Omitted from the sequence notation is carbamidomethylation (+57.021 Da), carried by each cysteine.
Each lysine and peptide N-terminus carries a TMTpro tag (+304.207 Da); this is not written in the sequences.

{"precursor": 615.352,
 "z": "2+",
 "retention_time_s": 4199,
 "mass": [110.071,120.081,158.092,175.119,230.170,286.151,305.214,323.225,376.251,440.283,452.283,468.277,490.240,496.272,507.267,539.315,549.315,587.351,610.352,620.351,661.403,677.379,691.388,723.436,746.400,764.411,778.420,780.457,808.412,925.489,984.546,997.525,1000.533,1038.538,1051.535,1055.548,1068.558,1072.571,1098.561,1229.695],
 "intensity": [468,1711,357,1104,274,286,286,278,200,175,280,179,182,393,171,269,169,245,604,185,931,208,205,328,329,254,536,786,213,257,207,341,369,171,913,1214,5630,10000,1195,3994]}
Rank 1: FSALGFGAR (firm)
Calculated monoisotopic mass: 1228.6889 Da
Share of listed intensity explained: 32%
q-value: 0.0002
Protein: Copine-7 (Cpne7, H1UBN0)
Location: 356-364
Species: Rattus norvegicus
Precursor neutral mass: 1228.689 Da
Peak labels: 120.081: imm. F; 158.092: y_1-NH3; 175.119: y_1; 286.151: y_3-NH3; 305.214: tag ion; 452.283: b_1; 490.240: y_5-NH3; 507.267: y_5; 539.315: b_2; 610.352: b_3; 620.351: y_6; 691.388: y_7; 723.436: b_4; 778.420: y_8; 780.457: b_5; 984.546: b_7; 1229.695: precursor

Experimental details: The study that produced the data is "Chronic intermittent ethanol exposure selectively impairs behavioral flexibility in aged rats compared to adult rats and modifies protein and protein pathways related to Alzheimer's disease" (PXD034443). Organism of origin: Rattus norvegicus. Sample conditions: material: hippocampus; time: aged (70 weeks old at start); tmt mix: ethanol gavage and water gavage rats; fraction: 21. For digestion, trypsin was used. Which instrument? Q Exactive HF.